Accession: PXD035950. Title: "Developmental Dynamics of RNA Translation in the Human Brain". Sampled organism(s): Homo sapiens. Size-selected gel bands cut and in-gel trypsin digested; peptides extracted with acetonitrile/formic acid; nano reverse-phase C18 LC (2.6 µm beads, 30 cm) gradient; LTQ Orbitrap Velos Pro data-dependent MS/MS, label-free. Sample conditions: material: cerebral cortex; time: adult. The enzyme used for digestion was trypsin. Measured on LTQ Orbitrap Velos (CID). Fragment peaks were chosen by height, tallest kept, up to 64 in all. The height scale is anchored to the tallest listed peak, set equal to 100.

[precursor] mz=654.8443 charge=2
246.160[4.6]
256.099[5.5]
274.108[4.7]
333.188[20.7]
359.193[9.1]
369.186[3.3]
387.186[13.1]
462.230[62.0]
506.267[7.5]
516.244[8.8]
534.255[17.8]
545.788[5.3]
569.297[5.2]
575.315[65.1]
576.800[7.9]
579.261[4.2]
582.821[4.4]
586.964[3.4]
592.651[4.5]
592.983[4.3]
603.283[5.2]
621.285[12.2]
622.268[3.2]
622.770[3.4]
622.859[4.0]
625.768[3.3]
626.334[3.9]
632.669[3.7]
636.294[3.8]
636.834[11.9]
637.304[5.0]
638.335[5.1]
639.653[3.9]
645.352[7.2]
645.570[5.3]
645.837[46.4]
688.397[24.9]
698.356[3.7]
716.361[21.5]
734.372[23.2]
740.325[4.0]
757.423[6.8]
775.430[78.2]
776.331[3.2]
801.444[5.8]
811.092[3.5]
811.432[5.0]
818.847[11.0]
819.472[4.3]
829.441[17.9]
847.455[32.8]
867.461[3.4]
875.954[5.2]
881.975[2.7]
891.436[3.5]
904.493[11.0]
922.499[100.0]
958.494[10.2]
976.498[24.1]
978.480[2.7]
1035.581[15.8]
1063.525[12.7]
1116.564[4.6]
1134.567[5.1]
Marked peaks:
333.188 y3
359.193 a4
387.186 b4
462.230 y4
516.244 b5-H2O
534.255 b5
575.315 y5
582.821 y10^2+
603.283 b6-H2O
621.285 b6
626.334 y11^2+
645.837 precursor-H2O^2+
688.397 y6
716.361 b7-H2O
734.372 b7
757.423 y7-H2O
775.430 y7
829.441 b8-H2O
847.455 b8
904.493 y8-H2O
922.499 y8
958.494 b9-H2O
976.498 b9
1035.581 y9
1063.525 b10
1116.564 b11-H2O
1134.567 b11
Candidates, best first:
#1 GSEIFSLLESAR	high
Elemental formula: C57H93N15O20
Matched intensity: 79%
Bond coverage: 11 of 11
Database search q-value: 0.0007